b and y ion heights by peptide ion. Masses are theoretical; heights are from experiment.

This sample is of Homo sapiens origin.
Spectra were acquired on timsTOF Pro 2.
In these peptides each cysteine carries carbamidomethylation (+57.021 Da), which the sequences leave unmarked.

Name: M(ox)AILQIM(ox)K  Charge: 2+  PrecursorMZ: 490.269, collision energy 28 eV
219.0798 42 b2
294.1482 41 y2
332.1638 36 b3
407.2323 6 y3
535.2908 38 y4
573.3065 43 b5
648.3749 100 y5
686.3906 30 b6
761.4590 24 y6
832.4961 31 y7

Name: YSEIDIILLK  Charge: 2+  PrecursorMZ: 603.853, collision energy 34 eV
380.1452 94 b3
486.3650 100 y4
599.4490 52 y5
714.4760 69 y6
827.5601 55 y7
956.6027 59 y8
1043.6346 47 y9

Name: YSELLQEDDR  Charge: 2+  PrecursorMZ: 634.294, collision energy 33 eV
251.1026 31 b2
290.1459 27 y2
380.1452 41 b3
405.1729 25 y3
493.2293 24 b4
534.2155 29 y4
662.2740 100 y5
734.3719 41 b6
775.3581 46 y6
888.4421 35 y7
1017.4847 23 y8
1104.5167 30 y9

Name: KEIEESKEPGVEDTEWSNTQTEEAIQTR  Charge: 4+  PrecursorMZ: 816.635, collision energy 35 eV
276.1666 48 y2
404.2252 62 y3
487.2455 100 b8²⁺
500.2715 44 b4
517.3093 67 y4
538.2726 76 y9²⁺
564.2826 28 b10²⁺
588.3464 47 y5
588.7964 55 y10²⁺
645.8179 46 y11²⁺
716.3461 52 b6
717.3890 55 y6
735.8516 49 b13²⁺
846.4316 54 y7
850.8967 35 b15²⁺
943.9363 68 b16²⁺
947.4792 52 y8
973.4836 60 b8
987.4524 40 b17²⁺
1044.4739 49 b18²⁺
1075.5378 32 y9
1094.9977 75 b19²⁺
1159.0270 56 b20²⁺
1209.5508 45 b21²⁺
1274.0721 89 b22²⁺
1274.5935 67 y22²⁺
1374.1119 37 b24²⁺
1377.6605 30 y12

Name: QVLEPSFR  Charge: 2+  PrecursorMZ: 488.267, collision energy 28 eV
409.2194 43 y3
470.2609 28 b4
506.2722 100 y4
635.3148 66 y5
748.3988 24 y6
847.4672 16 y7

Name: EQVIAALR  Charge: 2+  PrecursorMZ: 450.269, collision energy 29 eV
258.1085 36 b2
288.2030 46 y2
357.1768 67 b3
359.2401 44 y3
430.2773 60 y4
543.3613 95 y5
642.4297 100 y6
770.4883 36 y7

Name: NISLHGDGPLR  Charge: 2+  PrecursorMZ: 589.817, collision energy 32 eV
428.2504 81 b4
442.2773 34 y4
614.3256 75 y6
751.3846 100 y7
864.4686 81 y8
951.5007 66 y9
1004.5160 85 b10

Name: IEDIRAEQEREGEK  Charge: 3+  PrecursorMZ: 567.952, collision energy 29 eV
672.8469 54 y11²⁺
730.3604 71 y12²⁺
778.3710 95 b13²⁺
794.8817 100 y13²⁺
827.4258 68 b7
1075.5015 28 y9